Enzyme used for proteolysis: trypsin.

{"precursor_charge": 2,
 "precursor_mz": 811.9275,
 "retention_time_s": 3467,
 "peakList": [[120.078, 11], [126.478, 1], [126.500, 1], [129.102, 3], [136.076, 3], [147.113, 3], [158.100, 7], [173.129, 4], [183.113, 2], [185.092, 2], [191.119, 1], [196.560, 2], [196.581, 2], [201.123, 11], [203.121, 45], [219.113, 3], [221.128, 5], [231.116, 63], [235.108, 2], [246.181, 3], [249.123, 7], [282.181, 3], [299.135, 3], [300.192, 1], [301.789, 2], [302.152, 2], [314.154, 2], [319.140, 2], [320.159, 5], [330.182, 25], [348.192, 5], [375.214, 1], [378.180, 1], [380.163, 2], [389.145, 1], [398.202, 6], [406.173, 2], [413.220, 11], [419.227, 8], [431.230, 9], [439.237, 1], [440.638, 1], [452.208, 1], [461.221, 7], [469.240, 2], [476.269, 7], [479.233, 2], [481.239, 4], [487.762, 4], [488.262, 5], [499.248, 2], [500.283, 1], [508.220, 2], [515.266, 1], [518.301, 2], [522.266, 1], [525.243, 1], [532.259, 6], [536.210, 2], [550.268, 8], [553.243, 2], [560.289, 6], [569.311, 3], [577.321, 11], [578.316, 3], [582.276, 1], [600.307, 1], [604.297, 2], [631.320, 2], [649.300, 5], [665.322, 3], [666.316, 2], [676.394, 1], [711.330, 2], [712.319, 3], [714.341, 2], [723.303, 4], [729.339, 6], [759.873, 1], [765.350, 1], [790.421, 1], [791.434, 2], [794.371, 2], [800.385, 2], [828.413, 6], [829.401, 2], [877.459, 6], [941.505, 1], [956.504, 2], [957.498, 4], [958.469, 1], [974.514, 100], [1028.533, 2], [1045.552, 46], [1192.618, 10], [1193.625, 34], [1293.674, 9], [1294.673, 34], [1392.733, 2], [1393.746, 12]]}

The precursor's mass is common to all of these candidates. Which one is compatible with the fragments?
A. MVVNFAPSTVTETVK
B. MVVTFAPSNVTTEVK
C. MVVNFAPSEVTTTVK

Result: B, MVVTFAPSNVTTEVK. Counting the matched b and y ions gives 9 for A, 17 for B and 6 for C.

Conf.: 99%
Assigned peaks:
147.113 → y1
246.181 → y2
476.269 → y4
577.321 → y5
676.394 → y6
790.421 → y7
877.459 → y8
439.237 → y8 2+
974.514 → y9
487.762 → y9 2+
1045.552 → y10
1192.618 → y11
1293.674 → y12
1392.733 → y13
231.116 → b2
330.182 → b3
431.230 → b4
129.102 → y1-H2O
956.504 → y9-H2O
957.498 → y9-NH3
413.220 → b4-H2O
560.289 → b5-H2O
631.320 → b6-H2O
1028.533 → b10-H2O
203.121 → a2
173.129 → VT-CO internal
183.113 → VT-H2O internal
185.092 → PS internal
191.119 → FA-CO internal
201.123 → VT internal
219.113 → FA internal
221.128 → TF-CO internal
249.123 → TF internal
282.181 → VVT-H2O internal
299.135 → PSN internal
300.192 → VVT internal
302.152 → TFA-H2O internal
320.159 → TFA internal
348.192 → VTF internal
398.202 → PSNV internal
419.227 → VTFA internal
499.248 → PSNVT internal
120.078 → imm. F